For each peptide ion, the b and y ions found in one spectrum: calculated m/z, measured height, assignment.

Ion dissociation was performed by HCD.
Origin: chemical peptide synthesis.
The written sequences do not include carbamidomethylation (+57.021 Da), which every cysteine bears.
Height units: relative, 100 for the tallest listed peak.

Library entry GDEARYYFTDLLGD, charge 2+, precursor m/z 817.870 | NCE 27
[134.045, 5.0] (y1)
[173.056, 4.0] (b2)
[191.066, 13.0] (y2)
[302.098, 4.0] (b3)
[304.150, 37.0] (y3)
[417.234, 5.0] (y4)
[501.719, 8.0] (b8^2)
[529.237, 8.0] (b5)
[552.243, 8.0] (b9^2)
[609.757, 70.0] (b10^2)
[633.309, 4.0] (y6)
[666.299, 42.0] (b11^2)
[692.300, 11.0] (b6)
[722.841, 5.0] (b12^2)
[751.352, 5.0] (b13^2)
[855.363, 31.0] (b7)
[1002.432, 27.0] (b8)
[1103.479, 13.0] (b9)
[1218.506, 100.0] (b10)
[1331.590, 87.0] (b11)
[1444.674, 8.0] (b12)

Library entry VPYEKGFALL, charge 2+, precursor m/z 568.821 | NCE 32
[132.102, 30.0] (y1)
[197.128, 17.0] (b2)
[245.186, 27.0] (y2)
[316.223, 1.0] (y3)
[360.192, 3.0] (b3)
[446.732, 7.0] (b8^2)
[503.274, 4.0] (b9^2)
[519.287, 100.0] (y9^2)
[617.329, 4.0] (b5)
[648.408, 13.0] (y6)
[674.351, 4.0] (b6)
[777.451, 18.0] (y7)
[821.419, 5.0] (b7)
[892.456, 27.0] (b8)
[940.514, 36.0] (y8)
[1005.540, 10.0] (b9)
[1037.567, 19.0] (y9)

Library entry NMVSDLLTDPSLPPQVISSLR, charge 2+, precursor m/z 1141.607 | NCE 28
[175.119, 3.0] (y1)
[246.091, 7.0] (b2)
[345.159, 9.0] (b3)
[375.235, 2.0] (y3)
[432.191, 2.0] (b4)
[462.267, 9.0] (y4)
[547.218, 8.0] (b5)
[575.351, 6.0] (y5)
[660.302, 17.0] (b6)
[674.420, 3.0] (y6)
[773.386, 14.0] (b7)
[874.434, 7.0] (b8)
[899.531, 4.0] (y8)
[989.461, 14.0] (b9)
[996.584, 100.0] (y9)
[1109.668, 5.0] (y10)
[1173.546, 2.0] (b11)
[1196.700, 3.0] (y11)
[1286.630, 8.0] (b12)
[1293.753, 64.0] (y12)
[1408.779, 14.0] (y13)
[1509.827, 14.0] (y14)
[1622.911, 4.0] (y15)

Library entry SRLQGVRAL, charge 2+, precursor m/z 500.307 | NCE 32
[132.102, 47.0] (y1)
[203.139, 38.0] (y2)
[244.140, 20.0] (b2)
[359.240, 22.0] (y3)
[399.241, 83.0] (b7^2)
[458.309, 19.0] (y4)
[515.330, 54.0] (y5)
[641.373, 42.0] (b6)
[643.389, 58.0] (y6)
[756.473, 100.0] (y7)

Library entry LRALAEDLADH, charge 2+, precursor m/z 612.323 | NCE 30
[156.077, 100.0] (y1)
[270.192, 4.0] (b2)
[271.104, 48.0] (y2)
[341.230, 1.0] (b3)
[342.141, 15.0] (y3)
[385.214, 4.0] (b7^2)
[441.756, 2.0] (b8^2)
[454.314, 3.0] (b4)
[455.225, 20.0] (y4)
[525.351, 3.0] (b5)
[555.781, 2.0] (y10^2)
[570.252, 5.0] (y5)
[654.393, 8.0] (b6)
[699.294, 3.0] (y6)
[769.420, 48.0] (b7)
[882.504, 13.0] (b8)
[953.541, 31.0] (b9)
[1068.568, 86.0] (b10)

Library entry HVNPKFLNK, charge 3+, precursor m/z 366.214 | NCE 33
[147.113, 38.0] (y1)
[237.135, 65.0] (b2)
[261.156, 100.0] (y2)
[288.666, 10.0] (b5^2)
[351.178, 78.0] (b3)
[362.200, 17.0] (b6^2)
[373.732, 8.0] (y6^2)
[374.240, 33.0] (y3)
[418.742, 8.0] (b7^2)
[448.230, 12.0] (b4)
[475.764, 4.0] (b8^2)
[521.308, 50.0] (y4)
[576.325, 12.0] (b5)
[649.403, 8.0] (y5)
[723.394, 3.0] (b6)
[746.456, 10.0] (y6)

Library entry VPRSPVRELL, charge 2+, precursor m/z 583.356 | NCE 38
[132.102, 20.0] (y1)
[197.128, 13.0] (b2)
[245.186, 14.0] (y2)
[269.161, 5.0] (b5^2)
[353.230, 26.0] (b3)
[396.746, 31.0] (b7^2)
[440.262, 22.0] (b4)
[461.267, 39.0] (b8^2)
[485.296, 12.0] (y8^2)
[517.809, 15.0] (b9^2)
[530.330, 6.0] (y4)
[533.822, 52.0] (y9^2)
[636.383, 19.0] (b6)
[726.451, 63.0] (y6)
[813.483, 100.0] (y7)
[969.584, 6.0] (y8)

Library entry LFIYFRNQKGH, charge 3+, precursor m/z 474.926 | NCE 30
[156.077, 28.0] (y1)
[213.098, 23.0] (y2)
[261.160, 25.0] (b2)
[341.193, 3.0] (y3)
[370.202, 1.0] (y6^2)
[374.244, 2.0] (b3)
[443.736, 11.0] (y7^2)
[525.267, 49.0] (y8^2)
[581.809, 100.0] (y9^2)
[583.295, 1.0] (y5)
[655.344, 44.0] (y10^2)
[739.396, 1.0] (y6)
[886.464, 6.0] (y7)
[1049.528, 5.0] (y8)

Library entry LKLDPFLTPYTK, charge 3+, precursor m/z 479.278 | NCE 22
[147.113, 2.0] (y1)
[235.652, 2.0] (b4^2)
[242.186, 6.0] (b2)
[248.160, 6.0] (y2)
[254.642, 19.0] (y4^2)
[284.179, 5.0] (b5^2)
[305.166, 20.0] (y5^2)
[357.713, 13.0] (b6^2)
[361.708, 5.0] (y6^2)
[411.224, 6.0] (y3)
[414.255, 25.0] (b7^2)
[464.779, 27.0] (b8^2)
[470.297, 13.0] (b4)
[483.768, 10.0] (y8^2)
[508.277, 100.0] (y4)
[567.350, 19.0] (b5)
[609.324, 82.0] (y5)
[661.871, 2.0] (y11^2)
[714.419, 73.0] (b6)
[722.408, 57.0] (y6)
[827.503, 24.0] (b7)
[869.477, 2.0] (y7)
[928.550, 5.0] (b8)

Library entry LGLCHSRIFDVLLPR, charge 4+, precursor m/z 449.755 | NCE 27
[136.589, 2.0] (y2^2)
[171.113, 2.0] (b2)
[175.119, 13.0] (y1)
[249.674, 2.0] (y4^2)
[272.172, 58.0] (y2)
[385.256, 40.0] (y3)
[400.538, 7.0] (b10^3)
[412.713, 3.0] (b7^2)
[469.255, 3.0] (b8^2)
[498.340, 22.0] (y4)
[504.942, 5.0] (y12^3)
[542.636, 5.0] (y13^3)
[542.790, 3.0] (b9^2)
[561.643, 31.0] (y14^3)
[597.408, 4.0] (y5)
[600.303, 100.0] (b10^2)
[608.364, 4.0] (y10^2)
[649.837, 61.0] (b11^2)
[676.893, 9.0] (y11^2)
[706.379, 11.0] (b12^2)
[712.435, 2.0] (y6)
[756.909, 7.0] (y12^2)
[824.420, 2.0] (b7)
[1199.599, 2.0] (b10)
[1298.667, 2.0] (b11)

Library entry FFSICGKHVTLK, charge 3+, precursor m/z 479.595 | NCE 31
[147.113, 22.0] (y1)
[260.197, 13.0] (y2)
[295.144, 13.0] (b2)
[299.190, 2.0] (y5^2)
[361.245, 15.0] (y3)
[382.176, 3.0] (b3)
[391.748, 1.0] (y7^2)
[460.313, 7.0] (y4)
[471.763, 51.0] (y8^2)
[528.305, 21.0] (y9^2)
[571.821, 100.0] (y10^2)
[597.372, 15.0] (y5)
[645.355, 41.0] (y11^2)
[725.467, 3.0] (y6)
[782.488, 17.0] (y7)
[942.519, 28.0] (y8)
[1055.603, 2.0] (y9)